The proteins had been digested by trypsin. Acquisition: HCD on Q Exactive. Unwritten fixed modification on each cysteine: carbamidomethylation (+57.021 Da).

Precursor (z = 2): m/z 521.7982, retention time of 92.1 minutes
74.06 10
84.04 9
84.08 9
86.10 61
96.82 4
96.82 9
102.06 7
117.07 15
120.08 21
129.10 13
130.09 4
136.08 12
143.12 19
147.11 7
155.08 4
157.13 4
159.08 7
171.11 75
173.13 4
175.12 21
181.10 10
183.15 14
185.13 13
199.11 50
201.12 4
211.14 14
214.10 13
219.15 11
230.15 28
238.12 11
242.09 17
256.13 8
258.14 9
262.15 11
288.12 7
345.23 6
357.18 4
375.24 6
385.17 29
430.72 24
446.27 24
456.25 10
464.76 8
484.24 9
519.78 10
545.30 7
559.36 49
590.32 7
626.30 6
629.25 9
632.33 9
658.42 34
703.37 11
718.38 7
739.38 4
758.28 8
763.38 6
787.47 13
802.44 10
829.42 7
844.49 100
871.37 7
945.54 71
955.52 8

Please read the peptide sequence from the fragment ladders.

The neutral mass calculated from the precursor m/z 521.7982 and charge 2+ is 1041.582 Da.

y series | from C-terminus | start H2O + H+ (19.018):
y1 175.12: +156.10 = R
y2 262.15: +87.03 = S
y3 375.24: +113.09 = L/I
y4 446.27: +71.03 = A
y5 559.36: +113.09 = L/I
y6 658.42: +99.06 = V
y7 787.47: +129.05 = E
y8 844.49: +57.02 = G
y9 945.54: +101.05 = T
MH+ exceeds the last y ion by 97.05, corresponding to P

From a start of one proton (1.007), the b ions read from the N-terminal end:
b2 199.11: +198.10 = a mass that would fit P + T
b3 256.13: +57.02 = G
b4 385.17: +129.04 = E
b5 484.24: +99.07 = V

For the matched peptide, PTGEVLAISR, the calculated mass is 1041.582 Da. The mass differences alone cannot distinguish L from I.

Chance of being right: 99%
Fragment annotation: 175.12 y1 +R, 262.15 y2 +S, 375.24 y3 +I, 446.27 y4 +A, 559.36 y5 +L, 658.42 y6 +V, 787.47 y7 +E, 844.49 y8 +G, 945.54 y9 +T, 199.11 b2 +PT, 256.13 b3 +G, 385.17 b4 +E, 484.24 b5 +V, 464.76 y9-NH3 2+, 181.10 b2-H2O, 238.12 b3-H2O, 171.11 a2, 357.18 a4, 456.25 a5, 157.13 internal LA-CO, 159.08 internal TG, 173.13 internal IS-CO, 185.13 internal LA, 201.12 internal IS, 288.12 internal TGE, 74.06 T immonium, 84.04 E-H2O immonium, 86.10 L/I immonium, 102.06 E immonium